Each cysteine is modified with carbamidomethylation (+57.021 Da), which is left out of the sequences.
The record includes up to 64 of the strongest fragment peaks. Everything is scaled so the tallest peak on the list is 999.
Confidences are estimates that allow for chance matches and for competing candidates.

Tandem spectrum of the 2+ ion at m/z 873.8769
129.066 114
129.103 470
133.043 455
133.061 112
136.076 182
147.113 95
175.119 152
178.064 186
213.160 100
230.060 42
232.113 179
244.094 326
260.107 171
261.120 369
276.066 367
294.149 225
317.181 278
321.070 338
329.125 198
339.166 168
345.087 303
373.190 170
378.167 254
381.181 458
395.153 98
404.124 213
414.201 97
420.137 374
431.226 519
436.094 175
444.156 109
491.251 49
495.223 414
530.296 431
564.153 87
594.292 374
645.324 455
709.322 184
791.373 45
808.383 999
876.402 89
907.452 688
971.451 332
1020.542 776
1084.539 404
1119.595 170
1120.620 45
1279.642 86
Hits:
  GADCCVLVYDVNSM[+15.9949]K, probability 0.98
Explained intensity: 74% | Protein: Ras-related protein RABG3f (RABG3F, Q9LS94) | Position in protein: 80-94 | Protein's organism: Arabidopsis thaliana | Observed mass: 1745.739 Da
What each peak is:
129.066 b_2
129.103 y_1-H2O
133.043 immonium C(cam)
136.076 immonium Y
147.113 y_1
244.094 b_3
294.149 y_2
317.181 y_3-CH4SO
373.190 internal CVL
378.167 internal VYD
381.181 y_3
404.124 b_4
420.137 internal CCV
431.226 y_4-CH4SO
436.094 internal DCC
491.251 internal LVYD
495.223 y_4
530.296 y_5-CH4SO
564.153 b_5
594.292 y_5
645.324 y_6-CH4SO
709.322 y_6
808.383 y_7-CH4SO
907.452 y_8-CH4SO
971.451 y_8
1020.542 y_9-CH4SO
1084.539 y_9
1279.642 y_11-CH4SO

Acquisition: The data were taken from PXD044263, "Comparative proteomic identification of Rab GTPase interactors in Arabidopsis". The sample comes from Arabidopsis thaliana. Experimental condition: strain: Col-0; material: roots; treatment: naphthyl acetic acid; dose: 5 µM; time: 3 days after treatment (17 days growth); medium: 0.3x Murashige and Skoog, 1% sucrose, liquid; extract: anti-GFP co-immunoprecipitation of crosslinked microsomes. Proteins were subjected to digestion with trypsin. MS instrument: Q Exactive.